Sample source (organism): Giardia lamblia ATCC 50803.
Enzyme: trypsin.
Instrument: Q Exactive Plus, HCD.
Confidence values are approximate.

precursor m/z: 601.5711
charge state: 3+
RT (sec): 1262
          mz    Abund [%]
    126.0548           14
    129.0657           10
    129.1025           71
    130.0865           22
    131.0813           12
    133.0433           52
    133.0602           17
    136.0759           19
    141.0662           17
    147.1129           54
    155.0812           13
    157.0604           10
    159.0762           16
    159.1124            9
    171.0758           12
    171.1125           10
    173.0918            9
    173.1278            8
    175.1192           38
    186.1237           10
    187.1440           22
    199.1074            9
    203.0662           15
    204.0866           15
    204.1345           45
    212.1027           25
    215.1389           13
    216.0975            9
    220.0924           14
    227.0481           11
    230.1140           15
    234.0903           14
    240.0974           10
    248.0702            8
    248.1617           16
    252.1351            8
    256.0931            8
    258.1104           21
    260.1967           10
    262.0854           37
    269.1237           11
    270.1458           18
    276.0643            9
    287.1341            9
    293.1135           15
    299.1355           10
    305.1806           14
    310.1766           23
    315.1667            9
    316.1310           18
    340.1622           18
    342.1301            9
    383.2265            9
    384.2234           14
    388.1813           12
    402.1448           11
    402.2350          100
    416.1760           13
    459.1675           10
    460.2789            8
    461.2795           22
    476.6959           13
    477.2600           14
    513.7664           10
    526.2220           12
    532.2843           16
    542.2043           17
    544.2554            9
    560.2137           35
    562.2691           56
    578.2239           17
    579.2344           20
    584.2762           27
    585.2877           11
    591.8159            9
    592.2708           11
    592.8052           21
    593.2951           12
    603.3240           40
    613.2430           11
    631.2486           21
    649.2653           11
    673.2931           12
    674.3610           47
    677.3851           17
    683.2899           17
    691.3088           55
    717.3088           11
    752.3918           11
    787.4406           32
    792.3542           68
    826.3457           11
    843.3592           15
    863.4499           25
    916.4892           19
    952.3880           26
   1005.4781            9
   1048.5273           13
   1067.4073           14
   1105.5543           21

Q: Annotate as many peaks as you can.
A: 402.2350 is y4; 129.1025 is y1-H2O; 792.3542 is y7; 562.2691 is y5; 691.3088 is y6; 147.1129 is y1; 133.0433 is imm. C(cam); 204.1345 is y2; 262.0854 is b2; 560.2137 is b6-H2O; 952.3880 is y8; 212.1027 is int AGT-H2O; 130.0865 is y1-NH3; 631.2486 is b7-H2O; 578.2239 is b6; 230.1140 is int AGT; 384.2234 is y4-H2O; 305.1806 is y3; 1067.4073 is y9; 234.0903 is a2; 476.6959 is y8²⁺; 673.2931 is y6-H2O; 402.1448 is b4-H2O; 613.2430 is y11²⁺; 649.2653 is b7; 186.1237 is y2-H2O; 459.1675 is b5-H2O; 544.2554 is y5-H2O; 216.0975 is int SAG

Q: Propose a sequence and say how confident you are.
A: {"TC(cam)SAGTASDC(cam)TEC(cam)PTGK": "very strong, 99%"}

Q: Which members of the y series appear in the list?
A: y1, y2, y3, y4, y5, y6, y7, y8, y9 and y11.

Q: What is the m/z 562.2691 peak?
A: m/z 562.2691: y5, the last 5 residues (CPTGK), charge 1+.

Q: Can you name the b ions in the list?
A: b2, b6 and b7.